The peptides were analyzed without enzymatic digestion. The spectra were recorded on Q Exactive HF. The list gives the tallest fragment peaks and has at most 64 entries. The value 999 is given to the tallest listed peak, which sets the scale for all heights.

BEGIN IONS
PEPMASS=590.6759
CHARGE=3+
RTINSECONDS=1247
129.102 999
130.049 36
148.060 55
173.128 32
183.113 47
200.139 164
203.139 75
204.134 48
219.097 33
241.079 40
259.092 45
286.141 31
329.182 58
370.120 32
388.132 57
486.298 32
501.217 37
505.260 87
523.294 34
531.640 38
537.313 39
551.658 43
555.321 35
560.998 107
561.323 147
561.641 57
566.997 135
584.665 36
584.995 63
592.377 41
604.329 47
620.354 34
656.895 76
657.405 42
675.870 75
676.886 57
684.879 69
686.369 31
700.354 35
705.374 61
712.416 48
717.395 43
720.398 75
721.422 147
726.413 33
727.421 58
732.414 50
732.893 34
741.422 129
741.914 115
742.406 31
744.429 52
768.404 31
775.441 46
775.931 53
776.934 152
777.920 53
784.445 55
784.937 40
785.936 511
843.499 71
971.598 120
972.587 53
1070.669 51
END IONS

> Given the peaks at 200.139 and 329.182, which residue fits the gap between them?
With a residue mass of 129.043, glutamate (E) matches the gap of 129.043.

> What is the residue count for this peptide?
The peptide has 15 residues.

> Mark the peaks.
{"b2-NH3": 183.113, "b2": 200.139, "y2": 203.139, "b3": 329.182, "EEE internal": 388.132, "y8 2+": 486.298, "EEEL internal": 501.217, "y14 3+": 566.997, "prec-H2O 3+": 584.665, "prec-NH3 3+": 584.995, "y10 2+": 592.377, "y11 2+": 656.895, "b6": 700.354, "y12-H2O 2+": 712.416, "y12 2+": 721.422, "y6-H2O": 726.413, "y6-NH3": 727.421, "y6": 744.429, "b13-H2O 2+": 775.441, "b13-NH3 2+": 775.931, "y13-H2O 2+": 776.934, "b13 2+": 784.445, "y13 2+": 785.936, "y7": 843.499, "y8": 971.598, "y9": 1070.669}

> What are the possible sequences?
{"AKEEELVKVREKQLA": "99%"}